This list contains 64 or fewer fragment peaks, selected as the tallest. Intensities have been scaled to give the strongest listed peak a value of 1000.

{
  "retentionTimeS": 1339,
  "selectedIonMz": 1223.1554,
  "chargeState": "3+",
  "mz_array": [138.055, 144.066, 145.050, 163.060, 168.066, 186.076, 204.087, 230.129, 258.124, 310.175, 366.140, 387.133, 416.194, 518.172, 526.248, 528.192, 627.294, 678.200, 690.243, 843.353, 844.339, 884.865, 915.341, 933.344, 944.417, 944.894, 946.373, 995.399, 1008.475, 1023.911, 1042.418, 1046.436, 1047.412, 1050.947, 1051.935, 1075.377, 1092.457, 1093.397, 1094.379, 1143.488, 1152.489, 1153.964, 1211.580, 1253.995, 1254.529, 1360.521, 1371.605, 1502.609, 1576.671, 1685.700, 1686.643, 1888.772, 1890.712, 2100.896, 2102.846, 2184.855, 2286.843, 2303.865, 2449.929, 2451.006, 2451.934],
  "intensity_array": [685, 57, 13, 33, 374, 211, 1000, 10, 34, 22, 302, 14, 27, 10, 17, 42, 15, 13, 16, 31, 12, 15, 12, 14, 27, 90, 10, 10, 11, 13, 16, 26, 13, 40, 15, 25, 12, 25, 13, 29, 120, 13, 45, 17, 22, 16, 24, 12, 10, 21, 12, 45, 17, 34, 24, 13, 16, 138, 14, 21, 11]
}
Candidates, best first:
1. AWGTPC[+57.0215]EMC[+57.0215]PAVNTSEYK with an N-glycan of about 1566 Da, composition not settled, taking the precursor as the M+1 isotope peak, probability 0.90
Measured neutral mass: 3666.444 Da
Peak annotations: 138.055 (HexNAc fragment); 144.066 (HexNAc fragment); 168.066 (HexNAc-2H2O); 186.076 (HexNAc-H2O); 204.087 (HexNAc); 230.129 (a2); 258.124 (b2); 310.175 (y2); 366.140 (HexHexNAc); 387.133 (int PC[+57.0215]E); 416.194 (b4); 518.172 (int PC[+57.0215]EM); 526.248 (y4); 528.192 (Hex2HexNAc); 627.294 (y5); 678.200 (int PC[+57.0215]EMC[+57.0215]); 843.353 (y14^2+); 884.865 (y15-H2O^2+); 915.341 (b8-H2O); 933.344 (b8); 1050.947 (Y0^2+); 1075.377 (b9-H2O); 1093.397 (b9); 1152.489 (Y1^2+); 1360.521 (b12); 1685.700 (y14); 2100.896 (Y0)

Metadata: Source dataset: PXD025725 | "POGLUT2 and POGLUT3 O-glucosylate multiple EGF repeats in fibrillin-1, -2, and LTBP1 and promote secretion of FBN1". The sample was obtained from Homo sapiens. The protease used was trypsin. Peptides were fragmented with HCD and the spectra were recorded on Q Exactive.